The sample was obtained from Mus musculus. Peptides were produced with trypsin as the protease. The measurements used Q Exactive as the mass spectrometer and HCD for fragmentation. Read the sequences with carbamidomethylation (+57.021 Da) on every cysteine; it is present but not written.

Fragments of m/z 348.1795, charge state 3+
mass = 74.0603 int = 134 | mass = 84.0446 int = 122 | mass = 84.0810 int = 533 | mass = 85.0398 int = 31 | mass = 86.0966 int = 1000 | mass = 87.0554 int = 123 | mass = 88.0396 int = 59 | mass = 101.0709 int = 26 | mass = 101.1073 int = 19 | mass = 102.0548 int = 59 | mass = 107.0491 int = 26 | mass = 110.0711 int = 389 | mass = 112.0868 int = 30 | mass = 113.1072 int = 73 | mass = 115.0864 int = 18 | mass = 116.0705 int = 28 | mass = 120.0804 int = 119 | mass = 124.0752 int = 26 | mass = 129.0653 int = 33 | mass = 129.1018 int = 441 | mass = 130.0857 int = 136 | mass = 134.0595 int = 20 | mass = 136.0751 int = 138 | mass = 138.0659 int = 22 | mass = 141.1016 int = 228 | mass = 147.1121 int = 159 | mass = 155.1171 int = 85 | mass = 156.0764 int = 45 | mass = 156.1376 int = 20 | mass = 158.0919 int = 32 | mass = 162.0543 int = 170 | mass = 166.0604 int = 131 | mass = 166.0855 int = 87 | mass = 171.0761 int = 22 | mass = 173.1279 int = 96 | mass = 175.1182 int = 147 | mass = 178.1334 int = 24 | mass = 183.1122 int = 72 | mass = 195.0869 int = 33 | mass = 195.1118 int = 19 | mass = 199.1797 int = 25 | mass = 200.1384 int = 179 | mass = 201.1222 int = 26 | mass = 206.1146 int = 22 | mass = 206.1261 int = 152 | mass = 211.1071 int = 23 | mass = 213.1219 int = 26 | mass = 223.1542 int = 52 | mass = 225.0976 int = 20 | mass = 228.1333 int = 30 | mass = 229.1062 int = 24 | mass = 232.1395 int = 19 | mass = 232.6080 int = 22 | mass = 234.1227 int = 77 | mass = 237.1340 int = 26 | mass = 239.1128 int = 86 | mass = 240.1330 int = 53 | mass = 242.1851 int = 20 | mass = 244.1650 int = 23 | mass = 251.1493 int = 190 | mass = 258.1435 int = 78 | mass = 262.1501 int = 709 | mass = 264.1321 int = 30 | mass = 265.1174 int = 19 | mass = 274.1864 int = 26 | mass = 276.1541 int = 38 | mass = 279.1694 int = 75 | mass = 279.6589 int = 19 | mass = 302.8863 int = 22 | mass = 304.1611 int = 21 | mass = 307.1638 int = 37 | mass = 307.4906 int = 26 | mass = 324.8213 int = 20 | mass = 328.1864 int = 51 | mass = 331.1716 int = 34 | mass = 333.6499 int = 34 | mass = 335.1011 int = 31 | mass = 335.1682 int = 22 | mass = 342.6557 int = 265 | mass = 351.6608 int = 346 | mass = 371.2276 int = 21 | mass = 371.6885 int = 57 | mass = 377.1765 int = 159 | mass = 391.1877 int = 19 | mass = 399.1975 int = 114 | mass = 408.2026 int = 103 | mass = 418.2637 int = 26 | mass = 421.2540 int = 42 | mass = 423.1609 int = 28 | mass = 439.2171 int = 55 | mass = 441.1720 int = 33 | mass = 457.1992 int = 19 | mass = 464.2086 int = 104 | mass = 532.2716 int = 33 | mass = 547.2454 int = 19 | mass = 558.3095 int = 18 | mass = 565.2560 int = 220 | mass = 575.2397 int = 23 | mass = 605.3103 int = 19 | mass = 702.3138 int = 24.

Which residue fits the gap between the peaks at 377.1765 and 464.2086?
The difference is 87.0321, which corresponds to serine (S), residue mass 87.0320.

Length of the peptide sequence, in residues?
It has 9 residues.

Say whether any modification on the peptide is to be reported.
Reportable modification: yes; deamidation on N7.

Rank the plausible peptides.
1. NLIHTSN[+0.9840]SR 99%

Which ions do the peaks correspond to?
74.0603 imm(T), 86.0966 imm(L/I), 87.0554 a1, 110.0711 imm(H), 112.0868 imm(R-NH3), 158.0919 y1-NH3, 175.1182 y1, 200.1384 a2, 211.1071 b2-NH3, 223.1542 int(IH-CO), 228.1333 b2, 232.6080 y4++, 239.1128 int(HT), 251.1493 int(IH), 262.1501 y2, 342.6557 y6-H2O++, 351.6608 y6++, 377.1765 y3, 399.1975 y7-H2O++, 408.2026 y7++, 441.1720 int(HTSN[+0.9840]), 464.2086 y4, 547.2454 y5-H2O, 565.2560 y5, 702.3138 y6

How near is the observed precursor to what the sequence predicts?
From the calculated m/z, 348.1807, an error of -3.5 ppm follows.